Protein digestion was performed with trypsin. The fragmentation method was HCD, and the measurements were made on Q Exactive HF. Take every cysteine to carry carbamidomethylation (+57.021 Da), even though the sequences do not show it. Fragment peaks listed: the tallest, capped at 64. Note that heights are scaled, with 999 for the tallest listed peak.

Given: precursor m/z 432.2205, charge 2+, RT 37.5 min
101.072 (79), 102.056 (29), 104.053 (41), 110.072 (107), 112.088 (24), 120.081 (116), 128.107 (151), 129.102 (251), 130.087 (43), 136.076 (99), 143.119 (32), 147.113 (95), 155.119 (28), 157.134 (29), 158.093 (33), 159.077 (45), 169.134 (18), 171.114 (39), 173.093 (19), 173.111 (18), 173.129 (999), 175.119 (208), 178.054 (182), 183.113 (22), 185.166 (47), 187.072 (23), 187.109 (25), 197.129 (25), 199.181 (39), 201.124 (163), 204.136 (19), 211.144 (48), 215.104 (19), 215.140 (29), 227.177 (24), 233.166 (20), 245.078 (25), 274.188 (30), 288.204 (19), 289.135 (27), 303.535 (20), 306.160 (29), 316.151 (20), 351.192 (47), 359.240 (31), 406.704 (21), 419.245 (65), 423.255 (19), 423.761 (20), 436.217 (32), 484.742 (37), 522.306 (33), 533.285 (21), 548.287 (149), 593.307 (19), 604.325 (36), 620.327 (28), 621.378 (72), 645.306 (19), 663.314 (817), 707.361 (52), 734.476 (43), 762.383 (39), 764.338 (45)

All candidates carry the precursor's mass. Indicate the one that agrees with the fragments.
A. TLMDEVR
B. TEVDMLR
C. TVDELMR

Option C.

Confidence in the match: very strong
Peaks accounted for: 175.119 y1, 306.160 y2, 419.245 y3, 548.287 y4, 663.314 y5, 762.383 y6, 201.124 b2, 316.151 b3, 158.093 y1-NH3, 289.135 y2-NH3, 645.306 y5-H2O, 183.113 b2-H2O, 173.129 a2, 187.109 internal VD-CO, 215.104 internal VD, 245.078 internal DE, 102.056 imm(E), 104.053 imm(M), 112.088 imm(R-NH3)